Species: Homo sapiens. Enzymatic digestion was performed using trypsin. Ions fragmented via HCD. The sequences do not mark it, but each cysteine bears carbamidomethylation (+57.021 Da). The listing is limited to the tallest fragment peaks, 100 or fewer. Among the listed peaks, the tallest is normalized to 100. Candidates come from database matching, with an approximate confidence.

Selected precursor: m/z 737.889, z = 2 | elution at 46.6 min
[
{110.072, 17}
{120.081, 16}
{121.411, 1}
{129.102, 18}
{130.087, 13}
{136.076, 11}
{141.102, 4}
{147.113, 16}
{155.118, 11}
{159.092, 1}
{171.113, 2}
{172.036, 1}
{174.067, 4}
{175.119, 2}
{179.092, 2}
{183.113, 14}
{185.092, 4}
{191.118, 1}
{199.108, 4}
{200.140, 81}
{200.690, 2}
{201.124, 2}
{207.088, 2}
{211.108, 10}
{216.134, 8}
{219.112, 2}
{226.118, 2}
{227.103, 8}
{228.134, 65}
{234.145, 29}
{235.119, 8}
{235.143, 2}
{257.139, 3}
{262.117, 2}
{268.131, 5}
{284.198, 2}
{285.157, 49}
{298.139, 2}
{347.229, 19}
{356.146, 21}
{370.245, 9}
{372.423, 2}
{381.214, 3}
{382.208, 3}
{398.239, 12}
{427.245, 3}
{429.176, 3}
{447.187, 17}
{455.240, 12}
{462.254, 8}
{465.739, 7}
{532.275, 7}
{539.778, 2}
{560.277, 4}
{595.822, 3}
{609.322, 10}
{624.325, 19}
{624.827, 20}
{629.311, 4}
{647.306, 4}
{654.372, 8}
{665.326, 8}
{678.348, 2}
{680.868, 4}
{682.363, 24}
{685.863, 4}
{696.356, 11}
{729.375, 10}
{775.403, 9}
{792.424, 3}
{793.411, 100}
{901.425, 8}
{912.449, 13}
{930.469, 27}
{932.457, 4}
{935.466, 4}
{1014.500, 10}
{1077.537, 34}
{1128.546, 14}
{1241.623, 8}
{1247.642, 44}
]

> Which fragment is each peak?
110.07 -> immonium H, 120.08 -> immonium F, 129.10 -> y1-H2O, 130.09 -> y1-NH3, 147.11 -> y1, 171.11 -> internal-IG, 183.11 -> internal-LS-H2O, 185.09 -> internal-PS, 200.14 -> a2, 201.12 -> internal-LS, 211.11 -> b2-NH3, 216.13 -> y2-H2O, 228.13 -> b2, 234.15 -> y2, 235.12 -> internal-HP, 268.13 -> b3-NH3, 284.20 -> internal-IGI, 285.16 -> b3, 347.23 -> y3, 370.25 -> a4, 381.21 -> b4-NH3, 398.24 -> b4, 447.19 -> internal-PSFN(+0.98), 455.24 -> internal-GIFH, 462.25 -> y4, 465.74 -> y8 2+, 609.32 -> y5, 624.33 -> y11 2+, 624.83 -> y11 2+ iso1, 647.31 -> internal-PSFN(+0.98)LS, 654.37 -> a6, 678.35 -> y6-H2O, 680.87 -> y12 2+, 682.36 -> b6, 696.36 -> y6, 729.38 -> p-NH3 2+, 775.40 -> y7-H2O, 793.41 -> y7, 912.45 -> y8-H2O, 930.47 -> y8, 1077.54 -> y9, 1128.55 -> b10, 1241.62 -> b11, 1247.64 -> y11

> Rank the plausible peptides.
NIGIFHPSFN(+0.98)LSK (0.99)

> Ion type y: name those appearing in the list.
y1, y2, y3, y4, y5, y6, y7, y8, y9, y11 and y12.

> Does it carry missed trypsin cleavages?
None.